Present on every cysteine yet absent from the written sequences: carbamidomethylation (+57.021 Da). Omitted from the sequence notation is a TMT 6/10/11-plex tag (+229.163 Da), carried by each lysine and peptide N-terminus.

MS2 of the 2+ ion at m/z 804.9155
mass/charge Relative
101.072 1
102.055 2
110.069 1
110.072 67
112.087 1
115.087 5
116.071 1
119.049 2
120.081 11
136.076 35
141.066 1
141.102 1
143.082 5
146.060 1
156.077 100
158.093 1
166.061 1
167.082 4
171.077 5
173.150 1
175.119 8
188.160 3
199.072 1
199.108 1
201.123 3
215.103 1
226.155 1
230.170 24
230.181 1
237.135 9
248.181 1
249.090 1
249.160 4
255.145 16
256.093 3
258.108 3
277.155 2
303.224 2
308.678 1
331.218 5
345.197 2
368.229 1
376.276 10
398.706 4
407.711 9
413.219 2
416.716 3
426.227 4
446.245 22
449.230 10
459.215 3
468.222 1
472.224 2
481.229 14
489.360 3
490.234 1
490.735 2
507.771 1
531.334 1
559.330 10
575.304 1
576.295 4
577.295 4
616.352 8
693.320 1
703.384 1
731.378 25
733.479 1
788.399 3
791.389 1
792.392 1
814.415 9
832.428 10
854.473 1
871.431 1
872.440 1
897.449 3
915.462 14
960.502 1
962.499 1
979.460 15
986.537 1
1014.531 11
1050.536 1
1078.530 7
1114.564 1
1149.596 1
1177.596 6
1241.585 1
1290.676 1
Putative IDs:
1. TDIGDTM(+15.99)VYLVH (near certain, 99%)
Modifications: oxidation on M7 | Elemental formula: C68[13C]4H114N15[15N]O23S | Calculated monoisotopic mass: 1607.8068 Da | Mass error: +6.0 ppm | Intensity explained: 70% | Bond coverage: 11 of 11 | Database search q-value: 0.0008 | Source protein: Leucine--tRNA ligase, cytoplasmic (Lars1, Q8BMJ2) | Protein positions: 1167-1178
Annotation: 156.077 y1, 255.145 y2, 368.229 y3, 331.218 b1, 446.245 b2, 559.330 b3, 616.352 b4, 731.378 b5, 832.428 b6, 979.460 b7, 1078.530 b8, 1241.585 b9, 237.135 y2-H2O, 814.415 b6-H2O, 915.462 b7-CH4SO, 1014.531 b8-CH4SO, 1177.596 b9-CH4SO, 1290.676 b10-CH4SO, 303.224 a1, 531.334 a3, 703.384 a5, 1050.536 a8, 249.090 int TM(+15.99), 249.160 int YL-CO, 277.155 int YL, 110.072 Imm-H, 136.076 Imm-Y, 230.170 cleaved tag

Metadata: Sample from Mus musculus. Recorded for this sample: strain: C57BL/6 background; material: tibialis anterior muscle; health: mixed: healthy and Duchenne muscular dystrophy models; multiplexed genotypes: wild type, mdx, mdx52 (3 mice each); fraction: IEF fraction 18. The proteins were cleaved with trypsin. Mass spectrometer: Q Exactive. Fragmentation method: HCD.